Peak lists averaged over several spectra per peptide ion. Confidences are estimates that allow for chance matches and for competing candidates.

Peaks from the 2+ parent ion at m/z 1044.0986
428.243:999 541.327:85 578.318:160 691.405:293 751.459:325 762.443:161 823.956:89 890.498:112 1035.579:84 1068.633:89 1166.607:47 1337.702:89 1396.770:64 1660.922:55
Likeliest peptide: LVIDHLAQEFGLPLLPPSK
Posterior probability: 99%
Mods: none | Chemical formula: C99H159N23O26 | Monoisotopic mass: 2086.1827 Da | Cleavages seen: 10 of 18
Peak labels: y4 428.243; y5 541.327; y7 751.459; y10 1068.633; y13 1396.770; y15²⁺ 823.956; b5 578.318; b6 691.405; b7 762.443; b8 890.498; b10 1166.607; precursor-NH3²⁺ 1035.579

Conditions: Taxon: Zea mays. Fragmentation mode: CID.